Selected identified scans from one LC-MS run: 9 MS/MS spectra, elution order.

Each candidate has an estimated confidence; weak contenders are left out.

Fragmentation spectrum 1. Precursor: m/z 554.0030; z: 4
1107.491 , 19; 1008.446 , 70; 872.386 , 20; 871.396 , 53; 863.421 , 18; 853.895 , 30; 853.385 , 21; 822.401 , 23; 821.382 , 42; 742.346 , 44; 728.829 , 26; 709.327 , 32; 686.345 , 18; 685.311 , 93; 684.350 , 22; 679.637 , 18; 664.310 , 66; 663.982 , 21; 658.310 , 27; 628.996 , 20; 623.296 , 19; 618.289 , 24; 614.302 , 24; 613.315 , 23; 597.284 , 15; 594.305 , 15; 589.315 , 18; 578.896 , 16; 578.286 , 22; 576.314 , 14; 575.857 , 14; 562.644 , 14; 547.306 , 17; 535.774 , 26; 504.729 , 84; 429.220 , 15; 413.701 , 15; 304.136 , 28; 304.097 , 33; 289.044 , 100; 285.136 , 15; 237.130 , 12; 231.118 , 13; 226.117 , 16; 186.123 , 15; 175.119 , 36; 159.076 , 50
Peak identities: 175.119 is y1; 613.315 is y4; 742.346 is y5; 871.396 is y6; 1008.446 is y7; 504.729 is y7++; 853.385 is y13++; 618.289 is y14+++; 685.311 is y17+++; 159.076 is b2
Rank 1: SAGGSFGKM[+15.9949]EHVHEEQYFR via the M+1 peak
Probability correct: 90%
Alternative assignments: n/a
Mods: oxidation on M9
Intensity explained: 36%
Bonds covered: 8 of 18

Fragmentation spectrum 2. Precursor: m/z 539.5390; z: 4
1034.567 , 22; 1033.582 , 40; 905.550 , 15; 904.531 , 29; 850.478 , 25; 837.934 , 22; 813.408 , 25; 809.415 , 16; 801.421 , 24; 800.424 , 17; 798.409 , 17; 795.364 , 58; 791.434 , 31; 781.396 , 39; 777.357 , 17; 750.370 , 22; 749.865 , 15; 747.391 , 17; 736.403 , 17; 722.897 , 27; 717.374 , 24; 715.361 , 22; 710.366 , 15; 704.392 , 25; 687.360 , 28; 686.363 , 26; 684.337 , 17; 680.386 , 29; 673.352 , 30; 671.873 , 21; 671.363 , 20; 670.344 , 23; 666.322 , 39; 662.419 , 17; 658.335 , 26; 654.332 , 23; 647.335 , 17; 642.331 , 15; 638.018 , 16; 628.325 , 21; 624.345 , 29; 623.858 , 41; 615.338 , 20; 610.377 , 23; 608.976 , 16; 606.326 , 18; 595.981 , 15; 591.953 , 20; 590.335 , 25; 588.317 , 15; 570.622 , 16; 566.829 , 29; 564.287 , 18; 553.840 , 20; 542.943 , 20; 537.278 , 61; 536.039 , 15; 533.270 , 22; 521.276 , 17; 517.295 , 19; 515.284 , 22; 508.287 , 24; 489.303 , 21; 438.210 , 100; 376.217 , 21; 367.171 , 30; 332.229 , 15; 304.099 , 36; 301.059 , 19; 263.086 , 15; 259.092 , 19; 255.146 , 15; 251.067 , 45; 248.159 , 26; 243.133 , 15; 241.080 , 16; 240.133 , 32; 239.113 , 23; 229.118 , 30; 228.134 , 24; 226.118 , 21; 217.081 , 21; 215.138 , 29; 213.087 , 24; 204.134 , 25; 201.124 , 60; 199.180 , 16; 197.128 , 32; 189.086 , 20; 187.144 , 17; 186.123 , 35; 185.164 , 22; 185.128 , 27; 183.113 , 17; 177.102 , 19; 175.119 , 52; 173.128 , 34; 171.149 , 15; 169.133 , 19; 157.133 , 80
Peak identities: 204.134 is y2; 332.229 is y3; 662.419 is y6; 904.531 is y8; 1033.582 is y9; 517.295 is y9++; 566.829 is y10++; 623.858 is y11++; 680.386 is y12++; 239.113 is b2; 367.171 is b3; 438.210 is b4; 537.278 is b5; 666.322 is b6; 795.364 is b7; 186.123 is y2-H2O; 508.287 is y9-H2O++; 615.338 is y11-NH3++; 671.873 is y12-NH3++; 736.403 is y13-NH3++; 800.424 is y14-H2O++; 777.357 is b7-H2O
Rank 1: HTQAVEELNVELETTKKGK via the M+1 peak
Probability correct: 85%
Alternative assignments: HTQAVEELN[+0.9840]VELETTKKGK, probability 10%
Either deamidation, or the instrument picked a heavier isotope.
Mods: none
Intensity explained: 28%
Bonds covered: 13 of 18

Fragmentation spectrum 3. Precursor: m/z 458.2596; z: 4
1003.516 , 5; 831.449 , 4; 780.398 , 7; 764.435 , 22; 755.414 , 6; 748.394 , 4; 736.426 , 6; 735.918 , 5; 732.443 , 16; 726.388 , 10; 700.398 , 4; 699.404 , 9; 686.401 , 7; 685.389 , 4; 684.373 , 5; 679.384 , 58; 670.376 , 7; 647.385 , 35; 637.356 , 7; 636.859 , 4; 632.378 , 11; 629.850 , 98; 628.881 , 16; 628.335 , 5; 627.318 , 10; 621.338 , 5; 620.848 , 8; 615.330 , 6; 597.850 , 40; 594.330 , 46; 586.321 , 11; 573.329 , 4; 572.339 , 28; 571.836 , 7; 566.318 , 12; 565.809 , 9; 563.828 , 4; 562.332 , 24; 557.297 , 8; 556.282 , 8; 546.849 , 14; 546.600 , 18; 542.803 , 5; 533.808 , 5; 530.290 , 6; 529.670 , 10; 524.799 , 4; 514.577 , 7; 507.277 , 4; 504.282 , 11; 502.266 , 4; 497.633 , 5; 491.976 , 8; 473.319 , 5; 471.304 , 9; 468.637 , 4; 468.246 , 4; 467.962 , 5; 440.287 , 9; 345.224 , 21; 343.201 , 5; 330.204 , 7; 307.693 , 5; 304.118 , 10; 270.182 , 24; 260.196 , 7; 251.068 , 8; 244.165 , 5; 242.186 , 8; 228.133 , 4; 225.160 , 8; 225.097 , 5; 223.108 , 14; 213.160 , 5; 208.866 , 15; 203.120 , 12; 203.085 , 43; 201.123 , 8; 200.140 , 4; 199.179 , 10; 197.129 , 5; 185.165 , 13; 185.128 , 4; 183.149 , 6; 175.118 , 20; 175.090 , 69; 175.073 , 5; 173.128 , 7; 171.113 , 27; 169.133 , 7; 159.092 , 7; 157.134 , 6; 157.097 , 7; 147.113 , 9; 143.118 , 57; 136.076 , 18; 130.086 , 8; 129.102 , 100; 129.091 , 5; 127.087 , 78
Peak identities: 147.113 is y1; 260.196 is y2; 504.282 is y4; 632.378 is y5; 594.330 is y11++; 629.850 is y12++; 679.384 is y13++; 735.918 is y14++; 764.435 is y15++; 203.085 is b2; 129.102 is y1-H2O; 130.086 is y1-NH3; 242.186 is y2-H2O; 440.287 is y4-CH4SO; 562.332 is y11-CH4SO++; 597.850 is y12-CH4SO++; 620.848 is y12-H2O++; 621.338 is y12-NH3++; 647.385 is y13-CH4SO++; 670.376 is y13-H2O++; 175.090 is a2; 228.133 is int. VAG; 270.182 is int. VGI; 736.426 is y14++ isotope
Rank 1: AMVGIVAGGGRIDKPM[+15.9949]LK via the M+1 peak
Probability correct: 95%
Alternative assignments: AMVGIVAGGGRIDKP[+15.9949]MLK via the M+1 peak, probability 5%
These differ only in where the modification sits.
Mods: oxidation on M16
Intensity explained: 47%
Bonds covered: 10 of 17

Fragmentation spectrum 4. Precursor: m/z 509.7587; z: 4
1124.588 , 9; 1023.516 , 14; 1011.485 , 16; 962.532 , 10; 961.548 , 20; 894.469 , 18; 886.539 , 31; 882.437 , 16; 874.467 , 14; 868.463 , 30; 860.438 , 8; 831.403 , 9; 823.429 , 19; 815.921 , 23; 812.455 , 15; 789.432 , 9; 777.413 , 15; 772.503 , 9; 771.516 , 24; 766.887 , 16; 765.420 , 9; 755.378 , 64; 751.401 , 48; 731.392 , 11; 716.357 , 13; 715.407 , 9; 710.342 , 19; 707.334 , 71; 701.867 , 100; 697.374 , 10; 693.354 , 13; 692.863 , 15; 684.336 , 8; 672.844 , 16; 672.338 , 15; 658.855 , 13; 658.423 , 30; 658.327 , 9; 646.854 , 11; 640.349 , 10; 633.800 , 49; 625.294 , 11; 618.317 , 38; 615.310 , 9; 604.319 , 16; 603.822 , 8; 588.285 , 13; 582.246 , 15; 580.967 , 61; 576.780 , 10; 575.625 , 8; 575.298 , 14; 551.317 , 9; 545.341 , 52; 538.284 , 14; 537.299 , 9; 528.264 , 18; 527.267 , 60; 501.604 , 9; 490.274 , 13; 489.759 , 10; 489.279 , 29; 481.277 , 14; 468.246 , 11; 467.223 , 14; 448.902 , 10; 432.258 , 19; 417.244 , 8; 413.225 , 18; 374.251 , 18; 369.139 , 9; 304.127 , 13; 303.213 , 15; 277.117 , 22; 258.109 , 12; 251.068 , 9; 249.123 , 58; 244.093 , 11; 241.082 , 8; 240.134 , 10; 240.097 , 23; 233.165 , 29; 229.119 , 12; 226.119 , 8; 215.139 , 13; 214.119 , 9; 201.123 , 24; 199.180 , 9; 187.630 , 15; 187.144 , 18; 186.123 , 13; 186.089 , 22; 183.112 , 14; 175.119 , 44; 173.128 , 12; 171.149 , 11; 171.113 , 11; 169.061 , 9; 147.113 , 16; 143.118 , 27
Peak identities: 175.119 is y1; 303.213 is y2; 374.251 is y3; 187.630 is y3++; 489.279 is y4; 618.317 is y5; 860.438 is y7; 701.867 is y12++; 468.246 is y12+++; 751.401 is y13++; 815.921 is y14++; 277.117 is b2; 467.223 is b8++; 588.285 is b10++; 692.863 is y12-H2O++; 693.354 is y12-NH3++; 249.123 is a2
Rank 1: FEQEVSGRLEELEDAKR via the M+1 peak
Probability correct: 99%
Alternative assignments: n/a
Mods: none
Intensity explained: 25%
Bonds covered: 11 of 16

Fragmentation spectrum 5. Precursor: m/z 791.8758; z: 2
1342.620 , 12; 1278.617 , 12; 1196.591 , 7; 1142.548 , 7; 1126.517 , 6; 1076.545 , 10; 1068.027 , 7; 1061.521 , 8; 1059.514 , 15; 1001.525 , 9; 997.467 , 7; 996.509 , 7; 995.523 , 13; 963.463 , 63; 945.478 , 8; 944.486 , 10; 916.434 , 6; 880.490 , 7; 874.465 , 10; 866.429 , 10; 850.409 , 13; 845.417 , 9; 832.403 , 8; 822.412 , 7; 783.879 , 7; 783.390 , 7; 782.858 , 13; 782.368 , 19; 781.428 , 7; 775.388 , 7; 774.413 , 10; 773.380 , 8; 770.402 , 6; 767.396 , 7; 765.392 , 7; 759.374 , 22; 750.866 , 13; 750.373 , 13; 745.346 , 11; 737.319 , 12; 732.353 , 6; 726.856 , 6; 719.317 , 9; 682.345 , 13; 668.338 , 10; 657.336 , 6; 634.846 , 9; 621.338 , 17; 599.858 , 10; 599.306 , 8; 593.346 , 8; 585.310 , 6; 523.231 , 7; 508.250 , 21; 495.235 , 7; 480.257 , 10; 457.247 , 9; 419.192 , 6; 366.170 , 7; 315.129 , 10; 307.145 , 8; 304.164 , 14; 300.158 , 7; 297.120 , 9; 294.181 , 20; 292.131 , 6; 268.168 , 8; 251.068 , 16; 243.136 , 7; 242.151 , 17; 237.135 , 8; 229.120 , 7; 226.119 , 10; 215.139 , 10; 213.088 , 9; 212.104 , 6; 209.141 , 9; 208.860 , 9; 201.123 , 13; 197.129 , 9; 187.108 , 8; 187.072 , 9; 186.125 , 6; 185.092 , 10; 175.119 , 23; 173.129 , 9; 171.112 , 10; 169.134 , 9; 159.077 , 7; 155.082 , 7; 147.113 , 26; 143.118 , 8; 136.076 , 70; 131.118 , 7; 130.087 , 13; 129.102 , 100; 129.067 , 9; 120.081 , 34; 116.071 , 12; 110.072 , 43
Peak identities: 147.113 is y1; 294.181 is y2; 457.247 is y3; 585.310 is y4; 845.417 is y6; 944.486 is y7; 1059.514 is y8; 1196.591 is y9; 726.856 is y12++; 187.072 is b2; 315.129 is b3; 523.231 is b5; 737.319 is b7; 850.409 is b8; 129.102 is y1-H2O; 130.087 is y1-NH3; 668.338 is y5-CH4SO; 781.428 is y6-CH4SO; 880.490 is y7-CH4SO; 995.523 is y8-CH4SO; 297.120 is b3-H2O; 719.317 is b7-H2O; 832.403 is b8-H2O; 159.077 is a2; 495.235 is a5; 822.412 is a8; 759.374 is precursor-CH4SO++; 782.368 is precursor-H2O++; 782.858 is precursor-NH3++; 110.072 is immonium H; 120.081 is immonium F; 136.076 is immonium Y
Rank 1: EGQAHDVIM[+15.9949]QYFK via the M+1 peak
Probability correct: 99%
Alternative assignments: n/a
Mods: oxidation on M9
Intensity explained: 45%
Bonds covered: 12 of 12

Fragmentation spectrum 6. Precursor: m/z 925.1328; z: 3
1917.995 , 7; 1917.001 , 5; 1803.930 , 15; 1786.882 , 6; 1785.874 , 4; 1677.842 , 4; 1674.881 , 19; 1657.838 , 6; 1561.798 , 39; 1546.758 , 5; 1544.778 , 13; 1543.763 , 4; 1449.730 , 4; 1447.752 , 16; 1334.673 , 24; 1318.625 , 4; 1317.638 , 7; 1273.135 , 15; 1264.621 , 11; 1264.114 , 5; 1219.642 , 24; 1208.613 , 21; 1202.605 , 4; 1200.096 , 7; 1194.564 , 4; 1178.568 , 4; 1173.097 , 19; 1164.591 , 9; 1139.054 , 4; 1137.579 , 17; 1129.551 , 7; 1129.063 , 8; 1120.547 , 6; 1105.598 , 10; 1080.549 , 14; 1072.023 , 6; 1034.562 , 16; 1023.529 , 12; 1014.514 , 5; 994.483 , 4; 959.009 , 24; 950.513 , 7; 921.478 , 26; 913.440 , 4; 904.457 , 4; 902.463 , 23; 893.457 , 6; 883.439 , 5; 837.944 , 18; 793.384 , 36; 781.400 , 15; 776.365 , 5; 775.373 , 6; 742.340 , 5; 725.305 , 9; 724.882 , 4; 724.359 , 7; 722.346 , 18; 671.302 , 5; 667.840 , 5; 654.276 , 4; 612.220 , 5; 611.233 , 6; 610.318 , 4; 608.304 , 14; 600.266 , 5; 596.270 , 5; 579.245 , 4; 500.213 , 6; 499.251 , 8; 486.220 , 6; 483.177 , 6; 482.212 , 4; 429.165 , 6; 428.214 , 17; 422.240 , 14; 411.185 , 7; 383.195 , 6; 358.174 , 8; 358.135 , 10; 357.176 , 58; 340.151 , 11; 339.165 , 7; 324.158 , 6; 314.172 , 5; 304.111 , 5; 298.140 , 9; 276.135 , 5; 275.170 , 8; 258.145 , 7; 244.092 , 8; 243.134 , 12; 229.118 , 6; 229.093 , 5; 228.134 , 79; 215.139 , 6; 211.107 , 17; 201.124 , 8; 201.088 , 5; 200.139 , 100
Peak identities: 275.170 is y2; 422.240 is y3; 608.304 is y5; 722.346 is y6; 793.384 is y7; 921.478 is y8; 1034.562 is y9; 1105.598 is y10; 1219.642 is y11; 1334.673 is y12; 667.840 is y12++; 1447.752 is y13; 1561.798 is y14; 781.400 is y14++; 1674.881 is y15; 837.944 is y15++; 1803.930 is y16; 902.463 is y16++; 1917.001 is y17; 959.009 is y17++; 1023.529 is y18++; 1080.549 is y19++; 1137.579 is y20++; 1173.097 is y21++; 1208.613 is y22++; 1273.135 is y23++; 228.134 is b2; 357.176 is b3; 428.214 is b4; 499.251 is b5; 258.145 is y2-NH3; 775.373 is y7-H2O; 904.457 is y8-NH3; 1317.638 is y12-NH3; 1544.778 is y14-NH3; 1786.882 is y16-NH3; 893.457 is y16-H2O++; 1014.514 is y18-H2O++; 1129.063 is y20-NH3++; 1200.096 is y22-NH3++; 1264.114 is y23-H2O++; 1264.621 is y23-NH3++; 211.107 is b2-NH3; 339.165 is b3-H2O; 340.151 is b3-NH3; 411.185 is b4-NH3; 596.270 is b6-NH3; 1194.564 is b11-NH3; 200.139 is a2; 201.088 is int. EA; 201.124 is int. LD-CO; 215.139 is int. LE-CO; 229.093 is int. NN; 229.118 is int. LD; 243.134 is int. LE; 244.092 is int. NE; 276.135 is int. FQ; 314.172 is int. LEA; 358.135 is int. NNE; 486.220 is int. NELE; 1917.995 is y17 isotope
Rank 1: NLEAANNELEINLDNALKANGEFQK via the M+1 peak
Probability correct: 99%
Alternative assignments: n/a
Mods: none
Intensity explained: 82%
Bonds covered: 21 of 24

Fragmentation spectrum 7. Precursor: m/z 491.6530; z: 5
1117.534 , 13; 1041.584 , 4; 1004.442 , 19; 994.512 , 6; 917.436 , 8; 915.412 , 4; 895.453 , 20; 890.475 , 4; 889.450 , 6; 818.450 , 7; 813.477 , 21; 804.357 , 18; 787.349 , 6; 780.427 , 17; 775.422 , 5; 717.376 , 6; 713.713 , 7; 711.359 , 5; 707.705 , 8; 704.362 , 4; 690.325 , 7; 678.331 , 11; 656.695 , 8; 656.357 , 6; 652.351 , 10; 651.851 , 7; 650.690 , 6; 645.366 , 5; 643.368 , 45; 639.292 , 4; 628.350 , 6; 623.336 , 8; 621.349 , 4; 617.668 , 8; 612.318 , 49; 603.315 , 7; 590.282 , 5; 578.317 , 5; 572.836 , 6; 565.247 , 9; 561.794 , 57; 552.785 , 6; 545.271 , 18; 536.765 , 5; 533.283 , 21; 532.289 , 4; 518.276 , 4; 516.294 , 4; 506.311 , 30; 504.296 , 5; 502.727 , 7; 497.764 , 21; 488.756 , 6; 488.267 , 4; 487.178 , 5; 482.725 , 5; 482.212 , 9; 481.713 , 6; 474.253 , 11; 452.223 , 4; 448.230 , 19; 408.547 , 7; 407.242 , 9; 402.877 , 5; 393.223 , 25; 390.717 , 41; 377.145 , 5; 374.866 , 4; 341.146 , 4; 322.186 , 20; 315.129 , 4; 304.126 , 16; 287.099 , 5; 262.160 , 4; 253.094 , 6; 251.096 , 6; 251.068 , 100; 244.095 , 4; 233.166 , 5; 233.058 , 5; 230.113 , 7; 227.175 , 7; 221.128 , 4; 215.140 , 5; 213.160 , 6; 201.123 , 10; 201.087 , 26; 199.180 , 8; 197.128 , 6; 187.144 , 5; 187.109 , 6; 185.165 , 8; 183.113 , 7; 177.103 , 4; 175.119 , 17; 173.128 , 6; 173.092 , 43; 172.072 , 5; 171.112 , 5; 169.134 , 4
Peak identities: 175.119 is y1; 322.186 is y2; 393.223 is y3; 506.311 is y4; 643.368 is y5; 780.427 is y6; 390.717 is y6++; 895.453 is y7; 448.230 is y7++; 994.512 is y8; 497.764 is y8++; 533.283 is y9++; 561.794 is y10++; 374.866 is y10+++; 612.318 is y11++; 408.547 is y11+++; 623.336 is y16+++; 656.357 is y17+++; 713.713 is y19+++; 201.087 is b2; 315.129 is b3; 487.178 is b5; 1004.442 is b9; 502.727 is b9++; 1117.534 is b10; 711.359 is b20+++; 488.756 is y8-H2O++; 552.785 is y10-H2O++; 603.315 is y11-H2O++; 173.092 is a2; 171.112 is int. AV; 172.072 is int. NG; 187.144 is int. LT-CO; 197.128 is int. LT-H2O; 199.180 is int. LL-CO; 215.140 is int. LT; 227.175 is int. LL; 230.113 is int. TGA; 244.095 is int. EN; 253.094 is int. DH; 287.099 is int. NGD; 532.289 is int. FRDL; 656.695 is y17+++ isotope
Rank 1: AENGDVFRDLLTGAVDHHIAFR via the M+1 peak
Probability correct: 99%
Alternative assignments: n/a
Mods: none
Intensity explained: 57%
Bonds covered: 17 of 21

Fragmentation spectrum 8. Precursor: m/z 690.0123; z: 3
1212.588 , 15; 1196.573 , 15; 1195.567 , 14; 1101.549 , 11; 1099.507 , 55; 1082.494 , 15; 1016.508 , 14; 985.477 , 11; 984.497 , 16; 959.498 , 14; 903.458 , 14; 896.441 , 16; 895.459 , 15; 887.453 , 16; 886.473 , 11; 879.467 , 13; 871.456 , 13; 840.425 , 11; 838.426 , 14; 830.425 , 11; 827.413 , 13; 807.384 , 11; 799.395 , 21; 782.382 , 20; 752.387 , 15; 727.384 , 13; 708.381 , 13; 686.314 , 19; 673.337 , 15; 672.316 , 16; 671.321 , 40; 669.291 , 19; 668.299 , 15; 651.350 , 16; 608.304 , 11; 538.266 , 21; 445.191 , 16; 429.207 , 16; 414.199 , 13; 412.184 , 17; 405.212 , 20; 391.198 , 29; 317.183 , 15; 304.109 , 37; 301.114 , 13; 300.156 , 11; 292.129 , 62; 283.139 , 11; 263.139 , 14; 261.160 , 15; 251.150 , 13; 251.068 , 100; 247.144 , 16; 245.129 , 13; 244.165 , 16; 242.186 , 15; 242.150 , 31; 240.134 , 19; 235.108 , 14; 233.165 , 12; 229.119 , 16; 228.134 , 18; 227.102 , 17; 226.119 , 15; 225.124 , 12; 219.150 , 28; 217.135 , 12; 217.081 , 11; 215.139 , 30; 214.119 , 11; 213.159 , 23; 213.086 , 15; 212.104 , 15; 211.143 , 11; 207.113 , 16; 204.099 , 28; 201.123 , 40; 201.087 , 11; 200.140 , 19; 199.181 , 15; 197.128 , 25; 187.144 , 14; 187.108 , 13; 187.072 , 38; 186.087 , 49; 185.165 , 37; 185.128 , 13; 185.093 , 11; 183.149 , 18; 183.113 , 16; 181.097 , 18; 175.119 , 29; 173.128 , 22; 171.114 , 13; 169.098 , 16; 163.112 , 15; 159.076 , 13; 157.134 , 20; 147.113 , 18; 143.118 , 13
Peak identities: 204.099 is y2; 317.183 is y3; 608.304 is y5; 159.076 is b2; 429.207 is b5; 686.314 is b8; 799.395 is b9; 1099.507 is b12; 1212.588 is b13; 186.087 is y2-H2O; 187.072 is y2-NH3; 300.156 is y3-NH3; 412.184 is b5-NH3; 668.299 is b8-H2O; 669.291 is b8-NH3; 1195.567 is b13-NH3; 245.129 is a3; 1196.573 is b13-NH3 isotope
Rank 1: TGNGVGAEINADIFVYQLQG via the M+2 peak
Probability correct: 90%
Alternative assignments: n/a
Mods: none
Intensity explained: 20%
Bonds covered: 9 of 19

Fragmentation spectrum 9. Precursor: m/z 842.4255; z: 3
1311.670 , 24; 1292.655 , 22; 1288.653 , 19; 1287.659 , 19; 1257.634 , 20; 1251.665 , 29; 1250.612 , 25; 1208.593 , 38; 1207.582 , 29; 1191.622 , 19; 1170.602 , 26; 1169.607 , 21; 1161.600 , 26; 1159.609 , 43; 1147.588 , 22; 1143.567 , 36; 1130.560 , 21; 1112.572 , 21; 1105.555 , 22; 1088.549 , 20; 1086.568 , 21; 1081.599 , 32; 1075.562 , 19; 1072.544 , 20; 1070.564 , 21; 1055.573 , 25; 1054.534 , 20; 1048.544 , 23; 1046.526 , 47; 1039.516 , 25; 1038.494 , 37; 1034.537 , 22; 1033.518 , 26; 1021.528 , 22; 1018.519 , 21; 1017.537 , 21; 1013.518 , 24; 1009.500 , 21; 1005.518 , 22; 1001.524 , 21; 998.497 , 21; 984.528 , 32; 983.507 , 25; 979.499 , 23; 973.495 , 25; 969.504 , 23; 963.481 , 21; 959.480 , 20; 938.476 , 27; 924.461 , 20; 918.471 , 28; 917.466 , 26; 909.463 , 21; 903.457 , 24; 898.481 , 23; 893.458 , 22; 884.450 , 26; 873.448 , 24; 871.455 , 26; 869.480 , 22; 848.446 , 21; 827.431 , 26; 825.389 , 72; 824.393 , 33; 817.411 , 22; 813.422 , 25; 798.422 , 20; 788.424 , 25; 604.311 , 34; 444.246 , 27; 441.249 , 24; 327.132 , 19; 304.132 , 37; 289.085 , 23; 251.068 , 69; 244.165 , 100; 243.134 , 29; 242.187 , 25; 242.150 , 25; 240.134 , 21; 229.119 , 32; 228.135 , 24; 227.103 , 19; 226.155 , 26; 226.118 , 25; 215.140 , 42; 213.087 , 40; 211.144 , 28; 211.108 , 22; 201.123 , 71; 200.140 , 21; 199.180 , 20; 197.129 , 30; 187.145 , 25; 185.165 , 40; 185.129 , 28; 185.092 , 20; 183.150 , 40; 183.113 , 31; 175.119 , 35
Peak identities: 441.249 is y3; 604.311 is y4; 788.424 is y6; 917.466 is y7; 1046.526 is y8; 1159.609 is y9; 924.461 is b10; 1038.494 is b11; 918.471 is y7 isotope
Rank 1: FKGPAPPGDGNPDIIEEAIYFFK via the M+3 peak
Probability correct: 85%
Alternative assignments: n/a
Mods: none
Intensity explained: 10%
Bonds covered: 8 of 22

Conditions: This one is from Pocillopora acuta. Digestion enzyme: trypsin. Measured on Q Exactive HF (HCD).